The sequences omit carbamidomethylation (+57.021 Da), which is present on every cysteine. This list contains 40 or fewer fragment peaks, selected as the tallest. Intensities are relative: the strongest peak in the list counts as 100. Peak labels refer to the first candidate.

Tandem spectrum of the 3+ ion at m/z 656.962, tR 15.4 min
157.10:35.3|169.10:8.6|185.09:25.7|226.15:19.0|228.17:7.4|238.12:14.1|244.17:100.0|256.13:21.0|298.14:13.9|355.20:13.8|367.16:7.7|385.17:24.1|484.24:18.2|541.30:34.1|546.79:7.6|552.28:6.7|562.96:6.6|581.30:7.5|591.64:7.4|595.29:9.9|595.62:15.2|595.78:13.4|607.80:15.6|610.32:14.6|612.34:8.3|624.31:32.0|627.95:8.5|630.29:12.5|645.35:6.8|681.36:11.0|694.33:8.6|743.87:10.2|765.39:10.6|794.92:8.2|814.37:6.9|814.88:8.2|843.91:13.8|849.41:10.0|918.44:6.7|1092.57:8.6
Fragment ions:
m/z 244.17: y2+
m/z 541.30: y5+
m/z 595.78: y11++
m/z 627.95: y17+++
m/z 185.09: b2+
m/z 256.13: b3+
m/z 385.17: b4+
m/z 484.24: b5+
m/z 612.34: b6+
m/z 226.15: y2-H2O+
m/z 355.20: y3-H2O+
m/z 610.32: y6-H3PO4+
m/z 1092.57: y11-H3PO4+
m/z 546.79: y11-H3PO4++
m/z 630.29: y12-H3PO4++
m/z 694.33: y13-H3PO4++
m/z 743.87: y14-H3PO4++
m/z 843.91: y16-H3PO4++
m/z 238.12: b3-H2O+
m/z 367.16: b4-H2O+
m/z 681.36: b7-H3PO4+
m/z 814.37: b16-H3PO4++
m/z 157.10: a2+
m/z 624.31: parent-H3PO4+++
m/z 169.10: PA internal
m/z 228.17: VK internal
m/z 298.14: PAE internal
m/z 814.88: b16-H3PO4++ isotope
Putative peptide: SPAEVKS(+79.97)PGEAKS(+79.97)PAEPK (confidence 99%)
Elemental formula: C78H131N21O34P2 | Theoretical neutral mass: 1967.8643 Da | Intensity explained: 82% | Bonds covered: 9 of 17 | Protein's organism: Mus musculus

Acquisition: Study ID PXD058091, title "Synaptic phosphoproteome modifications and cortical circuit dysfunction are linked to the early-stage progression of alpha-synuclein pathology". The sample originates from Mus musculus. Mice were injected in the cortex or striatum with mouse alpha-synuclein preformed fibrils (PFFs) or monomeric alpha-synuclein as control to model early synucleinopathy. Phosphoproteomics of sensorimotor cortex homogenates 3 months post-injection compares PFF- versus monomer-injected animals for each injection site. Sample conditions: strain: C57; material: sensorimotor cortex homogenate; treatment: alpha-synuclein preformed fibrils; time: 3 months post-injection; extract: phosphopeptide enrichment (PolyMAC). Digested with trypsin. Precursors were fragmented using HCD; instrument: Orbitrap Fusion Lumos.